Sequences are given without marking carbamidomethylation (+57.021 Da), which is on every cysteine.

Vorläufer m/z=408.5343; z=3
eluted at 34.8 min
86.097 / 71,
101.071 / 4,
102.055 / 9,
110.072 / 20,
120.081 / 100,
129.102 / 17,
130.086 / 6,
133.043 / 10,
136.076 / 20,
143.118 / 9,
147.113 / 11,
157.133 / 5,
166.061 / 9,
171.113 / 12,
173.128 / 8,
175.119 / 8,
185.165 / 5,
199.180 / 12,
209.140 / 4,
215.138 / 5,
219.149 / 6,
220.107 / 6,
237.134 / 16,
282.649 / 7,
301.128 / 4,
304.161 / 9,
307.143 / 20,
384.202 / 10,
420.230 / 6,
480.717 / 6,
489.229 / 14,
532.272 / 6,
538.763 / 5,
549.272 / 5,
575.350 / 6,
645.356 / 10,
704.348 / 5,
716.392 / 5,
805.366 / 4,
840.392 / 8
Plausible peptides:
1) FVHYQEICK (99%)
Elemental formula: C56H82N14O15S
Error: +0.5 ppm
Explained intensity: 74%
Cleavages seen: 7 of 8
Source protein: Dynamin (GL50803_0014373, E2RU04)
Species: Giardia intestinalis
Observed mass: 1222.581 Da
Interpreted peaks:
mz,ion
86.097,imm(L/I)
101.071,imm(Q)
102.055,imm(E)
110.072,imm(H)
120.081,imm(F)
129.102,y1-H2O
130.086,y1-NH3
133.043,imm(C(cam))
136.076,imm(Y)
147.113,y1
209.140,internal VH-CO
219.149,a2
237.134,internal VH
301.128,internal HY
307.143,y2
384.202,b3
420.230,y3
480.717,y7-NH3++
489.229,y7++
538.763,y8++
549.272,y4
840.392,y6

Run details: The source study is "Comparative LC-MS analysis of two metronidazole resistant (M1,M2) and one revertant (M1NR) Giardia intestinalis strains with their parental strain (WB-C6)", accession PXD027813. The sample was taken from Giardia lamblia ATCC 50803. Proteins were digested with trypsin. MS2 spectra: HCD, acquired on Q Exactive Plus.